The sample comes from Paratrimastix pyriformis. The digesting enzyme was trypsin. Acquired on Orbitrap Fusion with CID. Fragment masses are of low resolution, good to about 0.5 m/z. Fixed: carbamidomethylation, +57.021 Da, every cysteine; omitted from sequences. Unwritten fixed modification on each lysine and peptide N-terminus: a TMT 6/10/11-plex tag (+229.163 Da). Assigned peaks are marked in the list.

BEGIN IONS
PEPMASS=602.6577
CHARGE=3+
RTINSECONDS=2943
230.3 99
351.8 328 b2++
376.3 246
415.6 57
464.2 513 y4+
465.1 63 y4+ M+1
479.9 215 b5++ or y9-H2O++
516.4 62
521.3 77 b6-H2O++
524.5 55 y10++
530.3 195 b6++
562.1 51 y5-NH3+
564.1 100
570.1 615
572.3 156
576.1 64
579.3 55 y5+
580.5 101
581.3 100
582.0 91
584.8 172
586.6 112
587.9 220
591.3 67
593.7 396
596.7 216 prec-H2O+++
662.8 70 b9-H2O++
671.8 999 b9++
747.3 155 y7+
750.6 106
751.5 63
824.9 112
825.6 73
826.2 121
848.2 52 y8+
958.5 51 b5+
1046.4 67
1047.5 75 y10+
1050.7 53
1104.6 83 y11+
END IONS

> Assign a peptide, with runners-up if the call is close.
KDGAQTPADTGMR
Chance of being right: 99%

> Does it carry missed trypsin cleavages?
Uncut after K1; total 1.

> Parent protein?
Uncharacterized protein (PAPYR_10234, A0ABQ8UC36), residues 515 to 527.

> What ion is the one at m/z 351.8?
m/z 351.8 is due to b2++, that is, the first 2 residues (KD), charge 2+.